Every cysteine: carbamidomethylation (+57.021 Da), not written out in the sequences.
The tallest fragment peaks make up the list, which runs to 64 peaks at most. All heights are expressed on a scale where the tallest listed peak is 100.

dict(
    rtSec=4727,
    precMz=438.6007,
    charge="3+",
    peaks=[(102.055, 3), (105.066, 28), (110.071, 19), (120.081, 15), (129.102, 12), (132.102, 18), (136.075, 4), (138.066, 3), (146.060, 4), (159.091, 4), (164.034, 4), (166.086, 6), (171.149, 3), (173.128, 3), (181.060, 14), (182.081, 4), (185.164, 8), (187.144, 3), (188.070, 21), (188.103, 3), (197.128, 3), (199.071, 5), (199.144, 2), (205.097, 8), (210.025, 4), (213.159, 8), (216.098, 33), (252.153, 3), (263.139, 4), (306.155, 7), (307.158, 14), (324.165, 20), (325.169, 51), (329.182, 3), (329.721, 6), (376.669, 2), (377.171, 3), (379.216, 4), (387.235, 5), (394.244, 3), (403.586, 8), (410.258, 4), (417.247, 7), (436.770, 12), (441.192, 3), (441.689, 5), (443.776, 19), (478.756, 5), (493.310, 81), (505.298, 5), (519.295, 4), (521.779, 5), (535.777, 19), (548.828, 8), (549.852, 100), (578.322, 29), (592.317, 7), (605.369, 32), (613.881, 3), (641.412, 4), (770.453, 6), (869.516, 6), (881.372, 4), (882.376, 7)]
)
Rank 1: SQLVVETIRRL
Estimated probability: 0.99
Elemental formula: C57H104N18O17 | Monoisotopic mass: 1312.7827 Da | Error: -1.8 ppm | Share of listed intensity explained: 46% | Bonds covered: 7 of 10 | Protein: Histone H1.10 (H1-10, Q92522) | Protein positions: 49-59 | Observed mass: 1312.780 Da | Order not shown by the fragments: T7-R10
Assigned peaks: 132.102: y1 +L | 329.721: y5 2+ | 394.244: y6 2+ +E | 443.776: y7 2+ +V | 493.310: y8 2+ +V | 549.852: y9 2+ +L | 613.881: y10 2+ +Q | 216.098: b2 +SQ | 329.182: b3 +L | 641.412: y5-NH3 | 770.453: y6-NH3 | 869.516: y7-NH3 | 605.369: y10-NH3 2+ | 199.071: b2-NH3 | 188.103: a2 | 171.149: int VV-CO | 185.164: int LV-CO | 199.144: int VV | 213.159: int LV | 102.055: imm. E

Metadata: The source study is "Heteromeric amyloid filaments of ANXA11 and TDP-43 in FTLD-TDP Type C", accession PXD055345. The sample derives from Homo sapiens. Sample details: material: prefrontal cortex, sarkosyl-insoluble filament extract; clinical group: FTLD-TDP type C; extract: sarkosyl-insoluble, chymotrypsin digest; fraction: 1. Proteins were proteolysed with chymotrypsin. Data were collected with HCD fragmentation on Q Exactive Plus.